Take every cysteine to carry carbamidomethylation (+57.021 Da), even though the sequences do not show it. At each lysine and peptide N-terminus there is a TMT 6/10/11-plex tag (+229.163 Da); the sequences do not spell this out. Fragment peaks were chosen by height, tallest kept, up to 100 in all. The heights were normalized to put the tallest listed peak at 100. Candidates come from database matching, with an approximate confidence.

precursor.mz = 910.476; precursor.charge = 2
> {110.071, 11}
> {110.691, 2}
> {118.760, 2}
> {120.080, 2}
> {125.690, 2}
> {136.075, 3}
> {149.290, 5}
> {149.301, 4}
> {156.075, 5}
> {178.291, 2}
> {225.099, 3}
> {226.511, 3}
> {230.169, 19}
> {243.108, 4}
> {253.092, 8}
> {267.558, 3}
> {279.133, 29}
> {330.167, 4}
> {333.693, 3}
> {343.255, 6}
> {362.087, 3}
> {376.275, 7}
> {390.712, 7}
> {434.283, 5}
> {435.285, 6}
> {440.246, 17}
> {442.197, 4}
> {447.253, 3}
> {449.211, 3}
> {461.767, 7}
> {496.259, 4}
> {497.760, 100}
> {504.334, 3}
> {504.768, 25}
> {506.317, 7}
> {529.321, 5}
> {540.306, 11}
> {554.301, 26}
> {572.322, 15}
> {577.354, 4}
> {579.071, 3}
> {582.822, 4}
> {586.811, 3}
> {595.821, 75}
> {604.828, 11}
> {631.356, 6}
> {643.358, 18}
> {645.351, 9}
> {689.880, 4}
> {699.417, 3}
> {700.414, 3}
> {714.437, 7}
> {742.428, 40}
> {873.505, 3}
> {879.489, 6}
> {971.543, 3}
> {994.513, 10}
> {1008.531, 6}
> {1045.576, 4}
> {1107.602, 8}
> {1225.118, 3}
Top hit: NLDAVHDITVAYPY
Posterior probability: 98%
Chemical formula: C81[13C]4H127N18[15N]O25
Monoisotopic mass: 1818.9355 Da
Backbone bonds with an ion: 9 of 13
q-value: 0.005
From protein: Lysocardiolipin acyltransferase 1 (Lclat1, Q3UN02)
Position in protein: 212-225
Taxon: Mus musculus
Termini: one end was not made by the enzyme
Residues the ladder does not order: N1-D3, V10-A11, P13-Y14
Ion assignments: imm. H 110.07; imm. Y 136.08; int. HD-28 225.10; cleaved tag 230.17; int. HD 253.09; y2 279.13; int. DIT 330.17; y3 442.20; b7^2 497.76; b8^2 554.30; b3 572.32; b9-18^2 595.82; b9^2 604.83; b4 643.36; b10-18^2 645.35; b11^2 689.88; a5 714.44; b5 742.43; b6 879.49; b7 994.51; b8 1107.60

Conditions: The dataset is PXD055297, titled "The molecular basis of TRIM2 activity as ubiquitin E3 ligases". The study covers Homo sapiens and Mus musculus. The sample: method: TMT isobaric labelling, high pH reversed-phase fractionation, nanoLC-MS/MS DDA; fraction: fraction 11. Digestion: trypsin. Note that fragmentation was by HCD.